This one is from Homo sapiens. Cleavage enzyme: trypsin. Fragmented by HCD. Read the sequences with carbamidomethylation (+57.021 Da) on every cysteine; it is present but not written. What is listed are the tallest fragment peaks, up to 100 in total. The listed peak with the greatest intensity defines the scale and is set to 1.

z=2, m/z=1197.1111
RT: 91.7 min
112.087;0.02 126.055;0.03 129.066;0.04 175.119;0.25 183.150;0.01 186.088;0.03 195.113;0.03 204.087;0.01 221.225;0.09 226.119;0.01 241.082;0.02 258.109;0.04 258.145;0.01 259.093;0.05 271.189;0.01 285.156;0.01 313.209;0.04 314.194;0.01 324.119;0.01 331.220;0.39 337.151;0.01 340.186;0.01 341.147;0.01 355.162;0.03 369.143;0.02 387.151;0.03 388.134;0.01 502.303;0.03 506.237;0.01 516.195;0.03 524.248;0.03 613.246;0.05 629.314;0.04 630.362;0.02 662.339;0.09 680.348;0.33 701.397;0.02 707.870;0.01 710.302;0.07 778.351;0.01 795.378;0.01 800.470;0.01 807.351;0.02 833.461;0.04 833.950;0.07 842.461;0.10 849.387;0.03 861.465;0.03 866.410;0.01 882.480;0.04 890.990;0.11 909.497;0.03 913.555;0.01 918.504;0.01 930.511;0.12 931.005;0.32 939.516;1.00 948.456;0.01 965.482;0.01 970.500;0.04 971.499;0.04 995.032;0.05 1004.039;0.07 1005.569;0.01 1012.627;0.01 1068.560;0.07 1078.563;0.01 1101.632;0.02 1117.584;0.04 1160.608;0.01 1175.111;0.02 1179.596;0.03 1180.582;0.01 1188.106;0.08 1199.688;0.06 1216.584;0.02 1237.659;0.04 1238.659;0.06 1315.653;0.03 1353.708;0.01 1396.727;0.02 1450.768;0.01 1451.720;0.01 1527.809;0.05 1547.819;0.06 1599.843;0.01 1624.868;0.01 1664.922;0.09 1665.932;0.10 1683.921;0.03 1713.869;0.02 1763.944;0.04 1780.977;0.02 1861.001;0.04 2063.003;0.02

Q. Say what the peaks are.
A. 175.119 (y1), 331.220 (y2), 680.348 (y5), 795.378 (y6), 866.410 (y7), 965.482 (y8), 1078.563 (y9), 1683.921 (y15), 842.461 (y15^2), 1780.977 (y16), 890.990 (y16^2), 939.516 (y17^2), 1004.039 (y18^2), 1068.560 (y19^2), 129.066 (b2), 258.109 (b3), 387.151 (b4), 516.195 (b5), 613.246 (b6), 710.302 (b7), 807.351 (b8), 1216.584 (b12), 1315.653 (b13), 1527.809 (b15), 1713.869 (b17), 2063.003 (b20), 313.209 (y2-H2O), 314.194 (y2-NH3), 662.339 (y5-H2O), 778.351 (y6-NH3), 849.387 (y7-NH3), 948.456 (y8-NH3), 1160.608 (y10-NH3), 833.461 (y15-H2O^2), 833.950 (y15-NH3^2), 1763.944 (y16-NH3), 882.480 (y16-NH3^2), 1861.001 (y17-NH3), 930.511 (y17-H2O^2), 931.005 (y17-NH3^2), 995.032 (y18-H2O^2), 369.143 (b4-H2O), 1188.106 (prec-H2O^2), 195.113 (int. PP), 241.082 (int. EE-H2O), 259.093 (int. EE), 388.134 (int. EEE), 502.303 (int. PPPPL), 506.237 (int. SFDR), 630.362 (int. PPPPLQ), 112.087 (imm. R-NH3)

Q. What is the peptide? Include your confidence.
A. GAEEEPPPPLQAVLVADSFDRR
Conf.: high, 99%
Runners-up: -

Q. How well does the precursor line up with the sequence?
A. The error is +2.2 ppm, given a calculated m/z of 1197.1084.

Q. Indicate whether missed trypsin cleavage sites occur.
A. 1, on the C-terminal side of R21.

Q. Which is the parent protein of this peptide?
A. Translation initiation factor eIF2B subunit epsilon (EIF2B5, Q13144), residues 34 to 55.